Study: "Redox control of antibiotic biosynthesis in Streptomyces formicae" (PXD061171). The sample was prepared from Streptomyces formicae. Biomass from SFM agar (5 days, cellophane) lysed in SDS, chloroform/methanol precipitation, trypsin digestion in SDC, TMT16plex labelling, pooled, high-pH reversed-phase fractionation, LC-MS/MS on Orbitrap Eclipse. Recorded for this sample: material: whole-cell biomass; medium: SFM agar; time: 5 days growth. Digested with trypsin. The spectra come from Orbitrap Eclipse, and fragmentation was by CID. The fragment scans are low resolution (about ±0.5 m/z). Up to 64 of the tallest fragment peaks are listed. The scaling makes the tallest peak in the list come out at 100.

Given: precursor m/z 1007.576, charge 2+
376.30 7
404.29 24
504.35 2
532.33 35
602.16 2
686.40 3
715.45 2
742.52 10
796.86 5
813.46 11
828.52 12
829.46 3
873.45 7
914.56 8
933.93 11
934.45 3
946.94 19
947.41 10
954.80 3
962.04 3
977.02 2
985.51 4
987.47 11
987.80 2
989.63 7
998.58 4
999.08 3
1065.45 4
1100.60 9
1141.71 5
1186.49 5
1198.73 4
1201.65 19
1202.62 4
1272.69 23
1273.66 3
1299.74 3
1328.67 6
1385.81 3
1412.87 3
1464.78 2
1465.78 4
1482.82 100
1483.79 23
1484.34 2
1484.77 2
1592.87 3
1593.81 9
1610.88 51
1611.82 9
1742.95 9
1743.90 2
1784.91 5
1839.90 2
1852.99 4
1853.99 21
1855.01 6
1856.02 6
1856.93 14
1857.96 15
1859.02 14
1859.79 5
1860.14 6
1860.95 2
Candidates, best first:
1) (+304.21)-VQPLATLNGTLC(+57.02)AVPR | 0.99
Molecular formula: C82[13C]7H153N23[15N]2O25S | Calculated mass: 2013.1366 Da | Share of listed intensity explained: 66% | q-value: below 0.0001 | Precursor neutral mass: 2013.137 Da | Order taken from the database: C12-V14
What each peak is:
* 376.30 = a1
* 404.29 = b1
* 504.35 = a2
* 532.33 = b2
* 715.45 = y6
* 742.52 = b4
* 813.46 = b5
* 873.45 = y8
* 914.56 = b6
* 987.47 = y9
* 998.58 = precursor-H2O^2+
* 1100.60 = y10
* 1141.71 = b8
* 1198.73 = b9
* 1201.65 = y11
* 1202.62 = y11 iso1
* 1272.69 = y12
* 1273.66 = y12 iso1
* 1299.74 = b10
* 1385.81 = y13
* 1412.87 = b11
* 1464.78 = y14-H2O
* 1465.78 = y14-NH3
* 1482.82 = y14
* 1483.79 = y14 iso1
* 1592.87 = y15-H2O
* 1593.81 = y15-NH3
* 1610.88 = y15
* 1611.82 = y15 iso1
* 1742.95 = b14
* 1743.90 = b14 iso1
* 1839.90 = b15